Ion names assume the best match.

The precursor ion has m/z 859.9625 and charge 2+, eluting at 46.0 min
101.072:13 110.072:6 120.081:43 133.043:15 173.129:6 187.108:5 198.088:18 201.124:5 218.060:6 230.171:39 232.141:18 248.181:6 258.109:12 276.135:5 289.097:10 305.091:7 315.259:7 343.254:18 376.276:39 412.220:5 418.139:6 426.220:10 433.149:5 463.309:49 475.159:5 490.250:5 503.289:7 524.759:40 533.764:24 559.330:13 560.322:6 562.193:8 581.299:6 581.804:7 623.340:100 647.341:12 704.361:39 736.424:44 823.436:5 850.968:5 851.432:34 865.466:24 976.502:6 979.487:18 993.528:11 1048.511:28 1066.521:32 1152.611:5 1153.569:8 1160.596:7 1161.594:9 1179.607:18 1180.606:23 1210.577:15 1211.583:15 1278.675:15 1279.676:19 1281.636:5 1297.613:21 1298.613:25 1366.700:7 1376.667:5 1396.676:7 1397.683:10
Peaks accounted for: y_2 +GR (232.141), y_12 (1160.596), y_14 +TD (1376.667), b_1 +(+229.16)-I (343.254), b_3 +TD (559.330), a_1 (315.259), whole tag (230.171), y_12 13C (1161.594)
Interpretation: (+229.16)-ITDVTSGLLGGEDGR [60%]
Observed mass: 1717.910 Da
Probable co-eluting peptide: (+229.16)-LC(+57.02)GSGFQSIVSGC(+57.02)QEIC(+57.02)SK(+229.16) [z=3] - y_1 (376.276), y_2 (463.309), b_2 (503.289), y_3 (623.340), b_4 (647.341), b_5 (704.361), y_4 (736.424), b_6 (851.432), y_5 (865.466), b_7 (979.487), y_6 (993.528), b_8 (1066.521), b_9 (1179.607), y_8 (1210.577), b_10 (1278.675), y_9 (1297.613), y_10 (1396.676)

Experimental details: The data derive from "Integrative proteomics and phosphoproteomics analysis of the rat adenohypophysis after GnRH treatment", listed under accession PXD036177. Derived from Rattus norvegicus. Conditions of this sample: material: adenohypophysis; multiplexed conditions: negative control and GnRH (gonadorelin) treated. Cleavage enzyme: trypsin. Instrument and fragmentation method: Q Exactive HF, HCD.